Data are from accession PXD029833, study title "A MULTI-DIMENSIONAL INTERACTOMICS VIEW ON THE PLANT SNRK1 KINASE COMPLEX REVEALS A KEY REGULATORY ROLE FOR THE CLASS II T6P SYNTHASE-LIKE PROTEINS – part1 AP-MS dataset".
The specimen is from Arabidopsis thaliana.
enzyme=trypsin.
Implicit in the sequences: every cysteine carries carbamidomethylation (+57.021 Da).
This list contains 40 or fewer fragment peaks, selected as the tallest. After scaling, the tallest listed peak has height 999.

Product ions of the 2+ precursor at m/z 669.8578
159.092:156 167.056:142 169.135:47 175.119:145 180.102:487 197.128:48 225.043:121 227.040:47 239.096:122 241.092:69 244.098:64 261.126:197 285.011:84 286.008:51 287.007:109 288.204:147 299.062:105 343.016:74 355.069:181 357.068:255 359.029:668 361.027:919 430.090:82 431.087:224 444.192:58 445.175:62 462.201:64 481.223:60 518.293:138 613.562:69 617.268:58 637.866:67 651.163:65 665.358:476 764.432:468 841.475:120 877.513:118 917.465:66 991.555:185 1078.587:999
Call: LM(+15.99)SNLVFTELR
Probability correct: 99%
Other candidates: none close
Modifications: oxidation on M2
Monoisotopic mass: 1337.7013 Da
Share of listed intensity explained: 41%
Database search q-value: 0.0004
Observed mass: 1337.701 Da
Explained peaks: y9 1078.587 | y5 665.358 | y6 764.432 | b2 261.126 | y8 991.555 | y2 288.204 | y1 175.119 | y4 518.293 | y7 877.513 | b4 462.201 | b4-NH3 445.175 | b4-H2O 444.192 | b2-CH4SO 197.128